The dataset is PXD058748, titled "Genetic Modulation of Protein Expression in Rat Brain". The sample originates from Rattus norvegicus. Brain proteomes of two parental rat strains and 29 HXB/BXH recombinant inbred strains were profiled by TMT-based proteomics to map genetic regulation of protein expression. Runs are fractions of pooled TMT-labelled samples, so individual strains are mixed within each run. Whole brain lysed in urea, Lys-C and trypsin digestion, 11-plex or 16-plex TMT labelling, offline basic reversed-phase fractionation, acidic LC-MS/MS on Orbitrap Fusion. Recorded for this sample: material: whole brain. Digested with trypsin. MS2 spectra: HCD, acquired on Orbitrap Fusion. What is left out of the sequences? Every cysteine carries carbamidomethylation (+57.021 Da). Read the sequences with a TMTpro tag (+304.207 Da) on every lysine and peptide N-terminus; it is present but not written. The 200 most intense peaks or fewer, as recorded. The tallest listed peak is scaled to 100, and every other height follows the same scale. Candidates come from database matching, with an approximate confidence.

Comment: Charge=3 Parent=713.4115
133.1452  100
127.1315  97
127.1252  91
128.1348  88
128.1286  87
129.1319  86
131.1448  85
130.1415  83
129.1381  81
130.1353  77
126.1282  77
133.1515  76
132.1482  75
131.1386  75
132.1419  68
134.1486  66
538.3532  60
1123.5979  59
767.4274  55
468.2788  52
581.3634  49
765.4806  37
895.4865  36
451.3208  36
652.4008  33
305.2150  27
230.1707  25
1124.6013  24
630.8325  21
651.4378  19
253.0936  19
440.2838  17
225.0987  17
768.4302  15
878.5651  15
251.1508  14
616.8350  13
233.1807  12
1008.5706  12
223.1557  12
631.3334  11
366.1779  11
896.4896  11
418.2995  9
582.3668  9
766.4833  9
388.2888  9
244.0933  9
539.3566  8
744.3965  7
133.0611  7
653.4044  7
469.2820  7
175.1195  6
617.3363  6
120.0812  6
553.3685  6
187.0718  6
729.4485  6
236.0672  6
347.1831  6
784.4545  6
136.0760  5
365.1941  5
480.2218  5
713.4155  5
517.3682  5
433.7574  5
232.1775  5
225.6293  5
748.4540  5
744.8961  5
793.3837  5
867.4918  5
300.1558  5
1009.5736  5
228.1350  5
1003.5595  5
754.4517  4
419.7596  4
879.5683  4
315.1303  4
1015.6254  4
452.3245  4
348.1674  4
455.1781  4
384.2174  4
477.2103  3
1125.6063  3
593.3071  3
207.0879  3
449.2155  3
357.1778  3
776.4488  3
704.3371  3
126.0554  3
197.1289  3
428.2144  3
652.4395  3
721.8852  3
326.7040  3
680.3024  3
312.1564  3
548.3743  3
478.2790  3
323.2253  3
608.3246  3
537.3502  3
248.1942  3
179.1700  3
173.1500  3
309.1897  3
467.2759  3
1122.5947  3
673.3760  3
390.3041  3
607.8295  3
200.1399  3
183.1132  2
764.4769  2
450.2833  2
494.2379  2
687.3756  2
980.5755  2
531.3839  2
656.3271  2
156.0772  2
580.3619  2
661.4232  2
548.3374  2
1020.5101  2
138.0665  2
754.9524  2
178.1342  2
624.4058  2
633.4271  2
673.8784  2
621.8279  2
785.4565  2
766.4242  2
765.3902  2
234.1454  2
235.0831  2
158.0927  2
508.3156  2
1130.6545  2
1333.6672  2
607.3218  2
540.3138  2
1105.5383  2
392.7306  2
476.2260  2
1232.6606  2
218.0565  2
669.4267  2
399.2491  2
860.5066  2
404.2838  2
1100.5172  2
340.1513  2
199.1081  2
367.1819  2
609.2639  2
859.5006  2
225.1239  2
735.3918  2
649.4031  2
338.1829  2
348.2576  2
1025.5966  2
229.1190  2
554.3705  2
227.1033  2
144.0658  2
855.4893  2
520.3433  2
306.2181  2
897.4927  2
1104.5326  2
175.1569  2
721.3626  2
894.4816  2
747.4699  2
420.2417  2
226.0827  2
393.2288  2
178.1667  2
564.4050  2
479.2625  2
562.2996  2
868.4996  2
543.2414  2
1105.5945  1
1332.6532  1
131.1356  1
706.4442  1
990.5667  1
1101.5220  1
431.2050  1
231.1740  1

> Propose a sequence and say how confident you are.
YIADQLDHLNISK
Match confidence: near certain

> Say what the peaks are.
451.3208 (y1+), 538.3532 (y2+), 651.4378 (y3+), 765.4806 (y4+), 878.5651 (y5+), 1015.6254 (y6+), 508.3156 (y6++), 1130.6545 (y7+), 468.2788 (b1+), 581.3634 (b2+), 652.4008 (b3+), 767.4274 (b4+), 895.4865 (b5+), 1008.5706 (b6+), 1123.5979 (b7+), 630.8325 (b8++), 687.3756 (b9++), 744.3965 (b10++), 520.3433 (y2-H2O+), 633.4271 (y3-H2O+), 747.4699 (y4-H2O+), 748.4540 (y4-NH3+), 990.5667 (b6-H2O+), 1105.5945 (b7-H2O+), 621.8279 (b8-H2O++), 735.3918 (b10-H2O++), 440.2838 (a1+), 553.3685 (a2+), 624.4058 (a3+), 867.4918 (a5+), 980.5755 (a6+), 187.0718 (internal AD), 200.1399 (internal LN-CO), 223.1557 (internal HL-CO), 225.0987 (internal DH-CO), 228.1350 (internal LN), 229.1190 (internal LD), 244.0933 (internal DQ), 251.1508 (internal HL), 253.0936 (internal DH), 300.1558 (internal IAD), 315.1303 (internal ADQ), 357.1778 (internal DQL), 365.1941 (internal HLN), 366.1779 (internal LDH), 428.2144 (internal IADQ), 478.2790 (internal HLNI), 479.2625 (internal LDHL), 480.2218 (internal DHLN), 494.2379 (internal QLDH), 136.0760 (immonium Y), 305.2150 (whole tag), 126.1282 (reporter ion), 127.1252 (reporter ion), 127.1315 (reporter ion), 128.1286 (reporter ion), 128.1348 (reporter ion), 129.1319 (reporter ion), 129.1381 (reporter ion), 130.1353 (reporter ion), 130.1415 (reporter ion), 131.1356 (reporter ion), 131.1386 (reporter ion), 131.1448 (reporter ion), 132.1419 (reporter ion), 132.1482 (reporter ion), 133.1452 (reporter ion), 133.1515 (reporter ion), 134.1486 (reporter ion), 306.2181 (whole tag 13C), 367.1819 (internal LDH 13C), 452.3245 (y1+ 13C), 469.2820 (b1+ 13C), 539.3566 (y2+ 13C), 554.3705 (a2+ 13C), 582.3668 (b2+ 13C), 631.3334 (b8++ 13C), 652.4395 (y3+ 13C), 653.4044 (b3+ 13C), 744.8961 (b10++ 13C), 766.4833 (y4+ 13C), 768.4302 (b4+ 13C), 868.4996 (a5+ 13C), 879.5683 (y5+ 13C), 896.4896 (b5+ 13C), 897.4927 (b5+ 13C2), 1009.5736 (b6+ 13C), 1124.6013 (b7+ 13C), 1125.6063 (b7+ 13C2)

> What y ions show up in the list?
y1, y2, y3, y4, y5, y6 and y7.